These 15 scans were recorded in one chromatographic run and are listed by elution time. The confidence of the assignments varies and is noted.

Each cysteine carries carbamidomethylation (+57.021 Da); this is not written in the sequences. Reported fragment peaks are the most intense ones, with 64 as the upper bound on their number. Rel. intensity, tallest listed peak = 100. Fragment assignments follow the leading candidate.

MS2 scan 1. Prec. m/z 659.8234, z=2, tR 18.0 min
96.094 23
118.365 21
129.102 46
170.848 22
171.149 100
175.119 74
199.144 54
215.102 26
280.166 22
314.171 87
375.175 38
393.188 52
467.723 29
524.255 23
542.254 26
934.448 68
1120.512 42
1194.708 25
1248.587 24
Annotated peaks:
175.12  y1
393.19  y2
934.45  y7
467.72  y7(2+)
1120.51  y9
199.14  b2
314.17  b3
375.18  y2-H2O
171.15  a2
215.10  internal VD
542.25  internal PSNKD
Hits:
* VVDAPSNKDW[+31.9898]R | very likely, 90%
Modifications: dioxidation on W10
Bonds covered: 5 of 10
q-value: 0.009
Residues the ladder does not order: P5-D9

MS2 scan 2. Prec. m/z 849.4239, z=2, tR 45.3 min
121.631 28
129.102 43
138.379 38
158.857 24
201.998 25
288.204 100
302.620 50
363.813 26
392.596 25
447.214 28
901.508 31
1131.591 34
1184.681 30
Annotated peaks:
288.20  y2
901.51  y8
1131.59  y10
Hits:
* STETFETALKEGDLR isolated at M+1 | toss-up, 60%
* something unlisted | toss-up, 40%

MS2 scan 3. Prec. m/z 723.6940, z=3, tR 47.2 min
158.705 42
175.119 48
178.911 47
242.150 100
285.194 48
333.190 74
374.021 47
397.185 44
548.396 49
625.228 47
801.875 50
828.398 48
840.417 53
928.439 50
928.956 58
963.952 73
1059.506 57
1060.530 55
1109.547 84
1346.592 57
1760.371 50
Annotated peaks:
333.19  y2
1059.51  y10
828.40  y15(2+)
928.44  y17(2+)
963.95  y18(2+)
242.15  b3
1109.55  b11
Hits:
* GALAAEDRVPEPADTAAAEWK isolated at M+1 | very likely, 90%
Modifications: none
Bonds covered: 5 of 20
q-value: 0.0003
Residues the ladder does not order: G1-L3, A5-E6, D7-E11, P12-E19, W20-K21

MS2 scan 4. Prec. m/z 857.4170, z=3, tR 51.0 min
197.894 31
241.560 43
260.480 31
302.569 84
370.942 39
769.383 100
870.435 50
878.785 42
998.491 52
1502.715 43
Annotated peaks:
769.38  y8
870.44  y9
998.49  y10
Hits:
* TCDIKVPTQDINWQTPQGGEGPK isolated at M+1 | toss-up, 60%
* something unlisted | toss-up, 40%

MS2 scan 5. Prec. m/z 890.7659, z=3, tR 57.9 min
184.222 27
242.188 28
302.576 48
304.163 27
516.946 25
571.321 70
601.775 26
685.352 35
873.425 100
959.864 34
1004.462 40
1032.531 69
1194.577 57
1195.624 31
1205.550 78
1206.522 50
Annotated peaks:
304.16  y2
571.32  y5
685.35  y6
873.43  y8
1004.46  y9
1205.55  y11
242.19  b2
Hits:
* LKPEEYQGGTFTISNMGMNPAVER isolated at M+1 | very likely, 85%
* something unlisted | long shot, 15%
Modifications: none
Bonds covered: 7 of 23
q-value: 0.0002
Residues the ladder does not order: L1-K2, P3-I13, S14-N15, G17-M18, P20-V22, E23-R24

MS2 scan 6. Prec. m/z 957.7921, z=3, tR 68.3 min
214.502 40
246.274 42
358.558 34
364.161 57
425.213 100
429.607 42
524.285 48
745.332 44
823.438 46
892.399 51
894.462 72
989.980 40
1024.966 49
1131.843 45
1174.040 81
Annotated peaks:
364.16  y3
745.33  y6
892.40  y7
1174.04  y21(2+)
425.21  b4
524.29  b5
823.44  b8
894.46  b9
989.98  b19(2+)
Hits:
* STVHVEGIAPATTDKEVQDFFSFCGK isolated at M+1 | very likely, 90%
Modifications: only the fixed ones
Bonds covered: 7 of 25
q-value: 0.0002
Residues the ladder does not order: S1-H4, E6-I8, P10-D19, F21-F23, C24-K26

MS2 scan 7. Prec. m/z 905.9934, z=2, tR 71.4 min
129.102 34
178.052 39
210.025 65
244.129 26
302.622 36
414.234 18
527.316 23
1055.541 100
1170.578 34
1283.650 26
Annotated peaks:
1055.54  y9
1170.58  y10
1283.65  y11
414.23  b4
527.32  b5
244.13  internal DK
Hits:
* VADKLIDPSSVSYIFR isolated at M+1 | very likely, 90%
Modifications: none
Bonds covered: 4 of 15
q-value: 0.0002
Residues the ladder does not order: V1-K4, P8-R16

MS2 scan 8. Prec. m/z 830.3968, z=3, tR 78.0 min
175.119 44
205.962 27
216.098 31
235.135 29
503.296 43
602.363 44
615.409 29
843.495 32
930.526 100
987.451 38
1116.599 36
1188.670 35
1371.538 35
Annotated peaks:
175.12  y1
503.30  y4
602.36  y5
843.50  y7
930.53  y8
1116.60  y9
1371.54  b13
Hits:
* NGHGYAQQDAEEAWSQIVSQLR isolated at M+2 | very likely, 90%
Modifications: none
Bonds covered: 6 of 21
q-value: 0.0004
Residues the ladder does not order: N1-A13, Q16-I17, S19-L21

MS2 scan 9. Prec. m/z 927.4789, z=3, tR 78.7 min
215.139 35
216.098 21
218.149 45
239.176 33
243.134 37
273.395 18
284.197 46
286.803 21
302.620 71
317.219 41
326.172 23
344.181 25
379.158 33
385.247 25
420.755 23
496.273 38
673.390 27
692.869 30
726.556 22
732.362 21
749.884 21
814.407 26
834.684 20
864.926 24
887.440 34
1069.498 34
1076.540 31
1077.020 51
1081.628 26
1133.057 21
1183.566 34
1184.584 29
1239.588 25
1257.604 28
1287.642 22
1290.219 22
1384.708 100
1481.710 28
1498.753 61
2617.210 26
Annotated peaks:
218.15  y2
317.22  y3
1384.71  y12
692.87  y12(2+)
1498.75  y13
749.88  y13(2+)
887.44  y15(2+)
1076.54  y18(2+)
1133.06  y19(2+)
284.20  b3
1481.71  y13-NH3
1239.59  y21-NH3(2+)
496.27  b5-H2O
215.14  internal TI
216.10  internal TN
243.13  internal LE
326.17  internal LET-H2O
344.18  internal LET
379.16  internal TNY
Hits:
* VALETITNYFQNPENQDKGWLVAK isolated at M+2 | very likely, 90%
Modifications: none
Bonds covered: 8 of 23
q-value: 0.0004
Residues the ladder does not order: V1-L3, E4-T5, T7-Y9, F10-Q11, P13-L21, A23-K24

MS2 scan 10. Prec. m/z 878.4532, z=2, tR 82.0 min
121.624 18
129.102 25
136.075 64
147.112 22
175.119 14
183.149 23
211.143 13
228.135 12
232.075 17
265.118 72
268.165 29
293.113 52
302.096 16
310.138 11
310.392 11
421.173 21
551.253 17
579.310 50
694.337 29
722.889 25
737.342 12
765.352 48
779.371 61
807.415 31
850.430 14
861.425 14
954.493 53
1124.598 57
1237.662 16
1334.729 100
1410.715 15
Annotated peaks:
147.11  y1
579.31  y5
694.34  y6
807.42  y7
954.49  y8
1124.60  y10
1237.66  y11
1334.73  y12
293.11  b2
421.17  b3
129.10  y1-H2O
722.89  y13-H2O(2+)
265.12  a2
183.15  internal PL-CO
211.14  internal PL
268.17  internal PLG
302.10  internal DGE
136.08  Y immonium
Hits:
* YEQPLGLFIDGEFVK isolated at M+1 | near certain, 99%
Modifications: none
Bonds covered: 9 of 14
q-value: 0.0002
Residues the ladder does not order: Y1-E2, G6-L7, G11-V14

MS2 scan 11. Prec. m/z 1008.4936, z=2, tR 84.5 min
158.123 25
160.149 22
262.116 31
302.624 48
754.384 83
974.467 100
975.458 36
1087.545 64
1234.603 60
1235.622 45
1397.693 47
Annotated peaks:
754.38  y7
974.47  y9
1087.55  y10
1234.60  y11
1397.69  y12
262.12  internal FN
Hits:
* DAGFNLYFLGYPAANPER isolated at M+1 | very likely, 90%
Modifications: none
Bonds covered: 5 of 17
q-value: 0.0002
Residues the ladder does not order: D1-L6, G10-Y11, P12-R18

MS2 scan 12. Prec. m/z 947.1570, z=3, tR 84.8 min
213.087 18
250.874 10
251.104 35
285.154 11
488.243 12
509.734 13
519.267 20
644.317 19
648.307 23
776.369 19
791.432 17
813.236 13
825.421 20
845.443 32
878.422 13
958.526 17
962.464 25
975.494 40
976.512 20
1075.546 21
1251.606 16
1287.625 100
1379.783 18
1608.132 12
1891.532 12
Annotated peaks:
519.27  y4
648.31  y5
776.37  y6
962.46  y8
1075.55  y9
1287.63  y11
644.32  y11(2+)
975.49  y17(2+)
791.43  b7
1251.61  b11
251.10  a2
213.09  internal PD
Hits:
* DYGTIKLPTFDVSLPDISVQEGWTR isolated at M+2 | very likely, 90%
Modifications: none
Bonds covered: 9 of 24
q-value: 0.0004
Residues the ladder does not order: D1-L7, T9-D11, V12-L14, P15-D16, S18-V19, G22-R25

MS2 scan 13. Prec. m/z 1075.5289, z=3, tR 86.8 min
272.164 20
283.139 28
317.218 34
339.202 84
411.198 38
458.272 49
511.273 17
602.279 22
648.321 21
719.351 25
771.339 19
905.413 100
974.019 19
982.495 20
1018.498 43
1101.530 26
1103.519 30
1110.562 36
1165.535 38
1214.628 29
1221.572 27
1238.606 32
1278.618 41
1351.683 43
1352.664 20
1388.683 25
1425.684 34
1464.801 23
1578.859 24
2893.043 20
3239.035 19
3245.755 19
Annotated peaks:
317.22  y3
648.32  y6
719.35  y7
905.41  y9
1018.50  y10
1165.54  y11
1278.62  y12
1425.68  y13
1388.68  b11
1101.53  y11-CH4SO
1214.63  y12-CH4SO
283.14  internal PNA
339.20  internal PLQ
411.20  internal PNAQ
602.28  internal PEFID
Hits:
* WVPLQPEFIDYPNAQFLM[+15.9949]IGEATDDLGK isolated at M+1 | very likely, 90%
Modifications: oxidation on M18
Bonds covered: 9 of 27
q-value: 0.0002
Residues the ladder does not order: W1-Y11, P12-Q15, G20-E21, T23-D25, L26-K28

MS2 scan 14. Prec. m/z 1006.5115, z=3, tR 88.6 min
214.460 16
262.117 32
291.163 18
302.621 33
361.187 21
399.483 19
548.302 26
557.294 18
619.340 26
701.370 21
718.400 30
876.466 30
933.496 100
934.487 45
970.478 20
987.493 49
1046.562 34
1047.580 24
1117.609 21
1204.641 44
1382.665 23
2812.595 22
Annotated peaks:
291.16  y3
548.30  y6
619.34  y7
718.40  y8
876.47  y10
933.50  y11
1046.56  y12
1117.61  y13
1204.64  y14
262.12  b2
361.19  b3
701.37  b7
987.49  b11
970.48  b11-NH3
Hits:
* FNVPTAAGGTAPAAGNDWLSAIGSAVASVASGK isolated at M+2 | very likely, 85%
* FNVPTAAGGTAPAAGN[+0.9840]DWLSAIGSAVASVASGK isolated at M+1 | long shot, 5%
Modifications: none
Bonds covered: 13 of 32
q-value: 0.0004
Residues the ladder does not order: F1-N2, P4-A7, G8-A11, P12-L19, S24-A25, S28-A30, S31-K33

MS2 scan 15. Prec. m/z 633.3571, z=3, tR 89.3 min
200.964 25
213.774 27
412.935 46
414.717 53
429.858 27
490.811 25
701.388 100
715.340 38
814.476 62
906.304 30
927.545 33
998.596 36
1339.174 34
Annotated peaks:
701.39  y7
814.48  y8
927.55  y9
998.60  y10
715.34  b7
Hits:
* M[+15.9949]SVVAPNLAALIGEIVGAR isolated at M+1 | very likely, 85%
* something unlisted | long shot, 15%
Modifications: oxidation on M1
Bonds covered: 5 of 18
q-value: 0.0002
Residues the ladder does not order: M1-N7, L8-A9, G13-R19

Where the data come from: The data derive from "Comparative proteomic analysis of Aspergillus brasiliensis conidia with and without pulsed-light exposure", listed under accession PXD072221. Organism: Aspergillus brasiliensis CBS 101740. Digested with trypsin. These spectra were measured on Q Exactive HF.